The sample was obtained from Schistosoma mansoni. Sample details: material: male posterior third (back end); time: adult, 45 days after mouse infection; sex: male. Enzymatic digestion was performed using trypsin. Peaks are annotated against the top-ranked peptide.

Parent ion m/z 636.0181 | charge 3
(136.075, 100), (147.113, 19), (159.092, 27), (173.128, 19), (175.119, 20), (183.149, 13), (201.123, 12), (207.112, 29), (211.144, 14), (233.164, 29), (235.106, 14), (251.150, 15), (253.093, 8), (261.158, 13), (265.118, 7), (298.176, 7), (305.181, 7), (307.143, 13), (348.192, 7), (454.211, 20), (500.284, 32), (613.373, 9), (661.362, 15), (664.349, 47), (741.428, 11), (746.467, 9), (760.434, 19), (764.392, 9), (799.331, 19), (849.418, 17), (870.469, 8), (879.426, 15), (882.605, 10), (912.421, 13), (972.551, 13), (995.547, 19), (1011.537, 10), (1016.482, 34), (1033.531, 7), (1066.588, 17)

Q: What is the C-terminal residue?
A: Residue: arginine (R).

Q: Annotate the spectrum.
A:
175.119  y1 +R
500.284  y4 +PLD
613.373  y5 +L
741.428  y6 +Q
870.469  y7 +E
1033.531  y8 +Y
251.150  b2 +LH
661.362  b6
760.434  b7 +V
136.075  imm(Y)

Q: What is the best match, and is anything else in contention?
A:
* LHPDVVVIYEQLPLDR | 0.99
Probable second peptide in the scan: YAIDRPSLIAEWLHDSMAGLGTK/4 at m/z 636.83, with y1 147.113, b2 235.106, y3 305.181, b3 348.192, y8 764.392, y9 879.426, y10 1016.482